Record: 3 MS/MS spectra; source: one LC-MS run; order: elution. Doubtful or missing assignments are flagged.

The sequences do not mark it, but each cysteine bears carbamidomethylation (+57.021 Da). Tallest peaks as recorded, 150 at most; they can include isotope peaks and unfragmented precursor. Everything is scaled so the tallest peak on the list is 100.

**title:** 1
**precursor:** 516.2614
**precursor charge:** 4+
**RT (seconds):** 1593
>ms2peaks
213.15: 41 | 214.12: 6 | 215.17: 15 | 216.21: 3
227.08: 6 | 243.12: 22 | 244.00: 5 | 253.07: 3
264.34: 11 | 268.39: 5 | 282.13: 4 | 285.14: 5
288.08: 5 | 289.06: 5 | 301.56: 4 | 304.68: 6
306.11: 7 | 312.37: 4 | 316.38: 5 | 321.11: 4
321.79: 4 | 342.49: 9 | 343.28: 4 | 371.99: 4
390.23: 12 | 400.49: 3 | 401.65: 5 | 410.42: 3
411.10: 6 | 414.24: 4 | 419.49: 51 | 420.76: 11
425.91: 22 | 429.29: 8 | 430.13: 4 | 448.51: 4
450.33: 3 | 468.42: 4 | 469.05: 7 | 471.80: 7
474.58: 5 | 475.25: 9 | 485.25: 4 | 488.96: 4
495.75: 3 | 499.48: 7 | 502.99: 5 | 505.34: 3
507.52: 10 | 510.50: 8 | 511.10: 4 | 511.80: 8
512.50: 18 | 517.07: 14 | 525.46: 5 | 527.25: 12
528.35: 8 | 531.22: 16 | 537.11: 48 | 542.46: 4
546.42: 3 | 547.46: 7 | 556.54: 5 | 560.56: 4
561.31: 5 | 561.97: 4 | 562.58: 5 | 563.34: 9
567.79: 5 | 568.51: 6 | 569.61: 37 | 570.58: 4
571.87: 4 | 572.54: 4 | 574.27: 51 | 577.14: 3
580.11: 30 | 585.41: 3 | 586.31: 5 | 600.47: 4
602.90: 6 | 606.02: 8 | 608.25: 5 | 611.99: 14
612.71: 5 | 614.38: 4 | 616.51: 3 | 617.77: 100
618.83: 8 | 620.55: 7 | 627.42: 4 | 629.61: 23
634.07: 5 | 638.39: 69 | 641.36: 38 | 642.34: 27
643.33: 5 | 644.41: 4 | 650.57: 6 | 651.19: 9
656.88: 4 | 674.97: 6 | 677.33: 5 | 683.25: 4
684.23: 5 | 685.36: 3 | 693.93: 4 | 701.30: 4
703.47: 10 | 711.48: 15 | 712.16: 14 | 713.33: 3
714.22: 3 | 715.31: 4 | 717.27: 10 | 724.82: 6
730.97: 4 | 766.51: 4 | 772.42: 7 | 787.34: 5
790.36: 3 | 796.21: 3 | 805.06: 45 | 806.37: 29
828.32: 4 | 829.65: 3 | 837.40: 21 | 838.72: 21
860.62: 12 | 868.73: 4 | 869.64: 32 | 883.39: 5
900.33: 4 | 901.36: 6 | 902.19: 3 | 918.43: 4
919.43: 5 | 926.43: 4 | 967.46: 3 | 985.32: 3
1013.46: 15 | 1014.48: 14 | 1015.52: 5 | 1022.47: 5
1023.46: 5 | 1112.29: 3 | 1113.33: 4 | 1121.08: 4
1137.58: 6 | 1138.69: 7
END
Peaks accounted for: 617.77: y15 3+; 213.15: b2; 641.36: b5; 569.61: y10 2+; 425.91: y11 3+; 837.40: b14 2+; 512.50: y9 2+; 390.23: y3; 527.25: y4; 264.34: y4 2+; 1137.58: y10
Leading candidate: LVIEWFHNGQPVN(deam)HTNR (0.60); or LVIEWFHN(deam)GQPVNHTNR (0.30)
The peaks do not settle the modification site.

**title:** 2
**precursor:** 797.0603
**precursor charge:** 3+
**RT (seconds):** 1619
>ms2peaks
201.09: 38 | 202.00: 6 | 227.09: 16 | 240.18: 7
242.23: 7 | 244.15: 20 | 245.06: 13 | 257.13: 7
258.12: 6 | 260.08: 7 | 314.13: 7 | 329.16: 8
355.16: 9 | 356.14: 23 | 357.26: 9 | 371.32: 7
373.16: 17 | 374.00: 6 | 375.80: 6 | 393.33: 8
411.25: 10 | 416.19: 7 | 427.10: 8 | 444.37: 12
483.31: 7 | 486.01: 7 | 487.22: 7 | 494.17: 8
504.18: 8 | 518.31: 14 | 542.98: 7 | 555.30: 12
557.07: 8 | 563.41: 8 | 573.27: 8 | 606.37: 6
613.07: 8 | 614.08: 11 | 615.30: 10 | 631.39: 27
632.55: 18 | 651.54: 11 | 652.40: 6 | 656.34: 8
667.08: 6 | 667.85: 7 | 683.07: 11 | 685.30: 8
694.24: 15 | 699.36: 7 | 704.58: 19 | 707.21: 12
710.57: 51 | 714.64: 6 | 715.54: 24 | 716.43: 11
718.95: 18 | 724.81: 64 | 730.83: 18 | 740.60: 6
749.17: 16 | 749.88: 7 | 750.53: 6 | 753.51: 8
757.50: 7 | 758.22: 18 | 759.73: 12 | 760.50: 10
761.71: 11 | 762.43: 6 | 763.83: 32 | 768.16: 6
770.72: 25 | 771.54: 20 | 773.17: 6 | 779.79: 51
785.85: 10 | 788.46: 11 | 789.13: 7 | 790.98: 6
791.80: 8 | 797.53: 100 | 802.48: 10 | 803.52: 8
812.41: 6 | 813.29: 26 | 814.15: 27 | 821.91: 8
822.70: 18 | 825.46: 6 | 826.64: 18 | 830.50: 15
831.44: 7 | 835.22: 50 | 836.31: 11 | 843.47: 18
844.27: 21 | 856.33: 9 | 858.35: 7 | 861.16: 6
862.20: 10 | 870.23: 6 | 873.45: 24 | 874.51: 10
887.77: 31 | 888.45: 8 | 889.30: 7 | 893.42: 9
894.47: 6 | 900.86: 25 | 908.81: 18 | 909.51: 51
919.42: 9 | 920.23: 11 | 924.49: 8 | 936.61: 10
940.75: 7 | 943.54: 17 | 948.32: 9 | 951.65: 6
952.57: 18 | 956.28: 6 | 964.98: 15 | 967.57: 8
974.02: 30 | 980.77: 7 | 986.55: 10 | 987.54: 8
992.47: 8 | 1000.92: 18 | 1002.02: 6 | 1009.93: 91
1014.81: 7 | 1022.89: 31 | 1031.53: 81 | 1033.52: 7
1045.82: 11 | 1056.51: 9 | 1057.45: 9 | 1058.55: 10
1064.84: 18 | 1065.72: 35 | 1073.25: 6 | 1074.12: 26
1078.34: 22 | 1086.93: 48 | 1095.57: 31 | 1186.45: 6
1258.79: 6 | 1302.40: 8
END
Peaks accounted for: 779.79: y13 2+; 201.09: b2; 631.39: y5; 715.54: y12 2+; 873.45: y7; 843.47: y14 2+; 518.31: y4; 651.54: y11 2+; 874.51: y7 iso1; 986.55: y8; 936.61: b16 2+; 802.48: y6; 329.16: b3; 573.27: b5
Leading candidate: SLQDEMQQQDEAIAK(carb)LNKEK (0.85)
Matched intensity: 12% | Order not fixed by the main ion series: S1-L2, D4-E5, D10-A12, N17-K20

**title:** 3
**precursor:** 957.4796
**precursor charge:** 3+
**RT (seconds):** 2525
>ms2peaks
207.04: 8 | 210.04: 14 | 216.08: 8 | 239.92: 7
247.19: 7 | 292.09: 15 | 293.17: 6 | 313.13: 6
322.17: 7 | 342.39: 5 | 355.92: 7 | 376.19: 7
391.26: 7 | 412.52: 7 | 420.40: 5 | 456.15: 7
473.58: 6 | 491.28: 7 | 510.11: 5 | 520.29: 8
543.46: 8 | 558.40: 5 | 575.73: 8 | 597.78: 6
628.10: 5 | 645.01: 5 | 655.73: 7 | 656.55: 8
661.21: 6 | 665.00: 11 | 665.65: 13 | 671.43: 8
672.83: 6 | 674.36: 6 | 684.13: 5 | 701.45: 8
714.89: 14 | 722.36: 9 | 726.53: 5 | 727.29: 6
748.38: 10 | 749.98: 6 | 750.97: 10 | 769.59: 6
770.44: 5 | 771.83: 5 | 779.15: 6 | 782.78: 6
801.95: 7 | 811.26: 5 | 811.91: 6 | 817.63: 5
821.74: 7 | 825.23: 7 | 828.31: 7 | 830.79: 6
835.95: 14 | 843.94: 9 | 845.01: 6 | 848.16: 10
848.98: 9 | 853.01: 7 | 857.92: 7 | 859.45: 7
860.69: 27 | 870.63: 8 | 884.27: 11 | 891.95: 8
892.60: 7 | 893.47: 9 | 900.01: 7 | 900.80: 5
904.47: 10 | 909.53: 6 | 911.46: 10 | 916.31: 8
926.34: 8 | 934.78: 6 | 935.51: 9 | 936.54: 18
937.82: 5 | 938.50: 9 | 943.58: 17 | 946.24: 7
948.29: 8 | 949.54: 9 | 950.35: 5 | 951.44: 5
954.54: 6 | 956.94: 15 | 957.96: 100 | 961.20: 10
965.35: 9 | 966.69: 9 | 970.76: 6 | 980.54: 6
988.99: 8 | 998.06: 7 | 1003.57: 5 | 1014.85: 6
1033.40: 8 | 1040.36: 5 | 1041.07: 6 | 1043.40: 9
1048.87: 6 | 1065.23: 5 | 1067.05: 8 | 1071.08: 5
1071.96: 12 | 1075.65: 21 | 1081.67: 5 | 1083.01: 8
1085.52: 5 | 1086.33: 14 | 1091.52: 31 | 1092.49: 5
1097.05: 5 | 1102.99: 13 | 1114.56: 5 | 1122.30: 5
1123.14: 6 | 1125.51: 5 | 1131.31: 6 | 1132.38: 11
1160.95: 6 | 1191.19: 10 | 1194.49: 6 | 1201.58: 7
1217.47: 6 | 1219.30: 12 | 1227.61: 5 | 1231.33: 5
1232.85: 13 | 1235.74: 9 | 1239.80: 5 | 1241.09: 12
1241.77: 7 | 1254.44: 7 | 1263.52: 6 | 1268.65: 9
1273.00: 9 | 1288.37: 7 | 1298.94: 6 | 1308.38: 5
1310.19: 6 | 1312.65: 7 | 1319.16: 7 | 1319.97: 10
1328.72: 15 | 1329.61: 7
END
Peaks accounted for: 1091.52: y19 2+; 860.69: y23 3+; 292.09: b3; 1328.72: y12; 835.95: y15 2+; 1241.09: y22 2+; 665.00: y12 2+; 1132.38: y10; 904.47: y8; 748.38: y6; 938.50: b9; 893.47: y16 2+; 722.36: y13 2+; 1033.40: y9; 543.46: b10 2+; 1329.61: y12 iso1; 491.28: y4; 391.26: b4; 1085.52: b10; 771.83: b14 2+
Leading candidate: AYGVGAK(carb)TFFDNIDPVVEGVEKQESK (0.90)
Matched intensity: 18% | Order not fixed by the main ion series: A1-G3, G5-K7, T8-F9, N12-I13, P15-V16, G19-V20, E21-K22, Q23-K26

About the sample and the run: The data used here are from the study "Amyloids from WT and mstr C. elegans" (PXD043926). The sample comes from Caenorhabditis elegans. The study profiles the amyloid proteome of Caenorhabditis elegans, comparing wild-type (N2) worms with an mstr strain. Amyloids were enriched from young adult worms and analysed by bottom-up proteomics. Young adult worms homogenized in NP-40 lysis buffer, Benzonase-treated; insoluble pellet washed, amyloids recovered in water washes and salted out with 200 mM NaCl; trypsin and chymotrypsin digestion; Orbitrap Fusion Lumos LC-MS/MS. Recorded for this sample: strain: N2; genotype: wild type; material: whole worms; time: young adult; extract: amyloid enrichment (water-recovered, NaCl-precipitated insoluble fraction). Enzyme: trypsin. Data were collected with HCD fragmentation on Orbitrap Fusion Lumos. Fragment tolerance: 0.5 m/z.